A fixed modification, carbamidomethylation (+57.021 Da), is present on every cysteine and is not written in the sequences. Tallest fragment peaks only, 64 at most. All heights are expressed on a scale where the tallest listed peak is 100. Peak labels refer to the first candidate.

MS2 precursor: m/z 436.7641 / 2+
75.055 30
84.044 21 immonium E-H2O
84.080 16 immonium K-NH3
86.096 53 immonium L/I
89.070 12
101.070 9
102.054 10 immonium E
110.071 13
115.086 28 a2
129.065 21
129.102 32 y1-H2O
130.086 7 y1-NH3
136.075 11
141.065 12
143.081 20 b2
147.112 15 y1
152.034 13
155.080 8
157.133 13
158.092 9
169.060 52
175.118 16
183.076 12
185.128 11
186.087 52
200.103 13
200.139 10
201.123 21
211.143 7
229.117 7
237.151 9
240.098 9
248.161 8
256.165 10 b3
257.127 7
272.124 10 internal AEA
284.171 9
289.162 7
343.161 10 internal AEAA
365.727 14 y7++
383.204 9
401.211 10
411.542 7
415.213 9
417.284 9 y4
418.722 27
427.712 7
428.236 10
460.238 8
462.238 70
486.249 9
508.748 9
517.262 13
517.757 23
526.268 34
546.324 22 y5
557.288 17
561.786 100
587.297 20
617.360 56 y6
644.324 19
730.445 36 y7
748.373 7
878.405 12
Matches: {"AALAEAAKK": "99%"}
PTMs: none; Elemental formula: C38H69N11O12; Precursor error: +1.1 ppm; Matched intensity: 31%; Backbone bonds with an ion: 5 of 8

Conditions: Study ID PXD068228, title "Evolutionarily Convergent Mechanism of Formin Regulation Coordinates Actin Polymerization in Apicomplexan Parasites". The specimen is from Toxoplasma gondii ME49. Sample conditions: strain: ME49; extract: in-gel tryptic digest. For digestion, trypsin was used. The instrument in this experiment was Orbitrap Eclipse.